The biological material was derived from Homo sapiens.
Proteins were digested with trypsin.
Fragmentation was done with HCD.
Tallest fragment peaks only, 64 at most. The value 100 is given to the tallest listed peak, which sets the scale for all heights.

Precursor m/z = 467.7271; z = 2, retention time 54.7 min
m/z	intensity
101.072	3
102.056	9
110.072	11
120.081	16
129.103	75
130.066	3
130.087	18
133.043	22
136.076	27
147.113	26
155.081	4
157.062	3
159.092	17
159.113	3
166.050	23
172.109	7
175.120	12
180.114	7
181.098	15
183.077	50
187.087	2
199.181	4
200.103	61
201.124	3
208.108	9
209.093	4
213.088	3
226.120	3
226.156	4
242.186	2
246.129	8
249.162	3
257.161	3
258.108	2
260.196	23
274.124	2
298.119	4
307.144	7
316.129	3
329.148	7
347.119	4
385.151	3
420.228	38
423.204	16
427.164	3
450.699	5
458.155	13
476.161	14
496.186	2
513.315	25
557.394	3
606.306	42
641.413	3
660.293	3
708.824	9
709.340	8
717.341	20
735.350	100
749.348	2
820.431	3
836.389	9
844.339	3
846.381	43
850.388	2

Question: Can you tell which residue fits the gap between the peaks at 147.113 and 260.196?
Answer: Spacing 113.083 -> leucine or isoleucine (L/I), residue mass 113.084.

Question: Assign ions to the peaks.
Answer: 147.11 is y1, 260.20 is y2, 420.23 is y3, 606.31 is y4, 735.35 is y5, 200.10 is b2, 329.15 is b3, 129.10 is y1-H2O, 130.09 is y1-NH3, 242.19 is y2-H2O, 717.34 is y5-H2O, 846.38 is y6-NH3, 423.20 is y6-H2O^2, 183.08 is b2-NH3, 172.11 is a2, 246.13 is internal-C(cam)I-CO, 258.11 is internal-QE, 274.12 is internal-C(cam)I, 298.12 is internal-EW-H2O, 316.13 is internal-EW, 347.12 is internal-WC(cam), 476.16 is internal-EWC(cam), 101.07 is imm Q, 102.06 is imm E, 133.04 is imm C(cam), 159.09 is imm W

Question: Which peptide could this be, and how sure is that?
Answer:
1. AQEWC(cam)IK 0.99

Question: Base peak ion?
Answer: Assignment for m/z 735.350: y5, i.e. the last 5 residues (EWCIK), charge 1+.

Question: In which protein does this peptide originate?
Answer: Alpha- and gamma-adaptin-binding protein p34 (AAGAB, Q6PD74), residues 127 to 133.